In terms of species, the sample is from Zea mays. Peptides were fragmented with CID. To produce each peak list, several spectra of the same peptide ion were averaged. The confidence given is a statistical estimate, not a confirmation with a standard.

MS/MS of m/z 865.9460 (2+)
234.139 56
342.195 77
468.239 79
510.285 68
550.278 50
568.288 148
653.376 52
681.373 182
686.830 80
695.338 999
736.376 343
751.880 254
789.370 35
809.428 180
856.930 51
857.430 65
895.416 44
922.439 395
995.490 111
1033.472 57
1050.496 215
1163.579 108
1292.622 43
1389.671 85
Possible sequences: {"LDLPELQGEPEYISK": "99%"}
Modifications: none; Monoisotopic mass: 1729.8774 Da; Backbone bonds with an ion: 9 of 14; Order not shown by the fragments: L1-D2, G8-E9, P10-E11, Y12-I13, S14-K15
Annotated peaks:
234.14  y2
510.29  y4
736.38  y6
922.44  y8
1050.50  y9
1163.58  y10
1292.62  y11
1389.67  y12
695.34  y12(2+)
751.88  y13(2+)
342.20  b3
568.29  b5
681.37  b6
809.43  b7
995.49  b9
1033.47  y9-17
686.83  y12-17(2+)
550.28  b5-18
653.38  a6
856.93  precursor-18(2+)
468.24  internal-PELQ
857.43  precursor-18(2+) isotope